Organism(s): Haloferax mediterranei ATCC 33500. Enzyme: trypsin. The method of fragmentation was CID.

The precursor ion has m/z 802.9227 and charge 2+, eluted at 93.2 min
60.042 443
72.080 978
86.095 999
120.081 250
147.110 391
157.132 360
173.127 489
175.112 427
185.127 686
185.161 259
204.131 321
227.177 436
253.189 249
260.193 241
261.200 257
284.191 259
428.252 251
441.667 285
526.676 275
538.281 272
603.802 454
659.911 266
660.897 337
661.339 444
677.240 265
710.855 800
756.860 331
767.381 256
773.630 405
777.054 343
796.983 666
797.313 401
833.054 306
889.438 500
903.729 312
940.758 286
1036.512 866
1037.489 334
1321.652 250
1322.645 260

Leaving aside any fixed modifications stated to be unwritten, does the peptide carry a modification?
No modification to report.

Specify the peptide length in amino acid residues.
Peptide length = 14 residues.

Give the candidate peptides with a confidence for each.
ALVDGLFDVHDYLK - 0.99

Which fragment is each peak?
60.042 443 n/a
72.080 978 imm. V
86.095 999 imm. L/I
120.081 250 imm. F
147.110 391 y1+
157.132 360 a2+
173.127 489 n/a
175.112 427 n/a
185.127 686 b2+
185.161 259 n/a
204.131 321 n/a
227.177 436 n/a
253.189 249 n/a
260.193 241 y2+
261.200 257 n/a
284.191 259 b3+
428.252 251 n/a
441.667 285 n/a
526.676 275 n/a
538.281 272 y4+
603.802 454 y10++
659.911 266 n/a
660.897 337 n/a
661.339 444 n/a
677.240 265 n/a
710.855 800 y12++
756.860 331 n/a
767.381 256 y13++
773.630 405 n/a
777.054 343 n/a
796.983 666 n/a
797.313 401 n/a
833.054 306 n/a
889.438 500 y7+
903.729 312 n/a
940.758 286 n/a
1036.512 866 y8+
1037.489 334 n/a
1321.652 250 y11+
1322.645 260 y11+ M+1

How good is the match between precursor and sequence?
m/z (calc) = 802.9196; error = +3.9 ppm.

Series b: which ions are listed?
b2 and b3.

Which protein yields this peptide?
MBL fold metallo-hydrolase (elaC, I3R891), residues 94 to 107.

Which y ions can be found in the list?
y1, y2, y4, y7, y8, y10, y11, y12 and y13.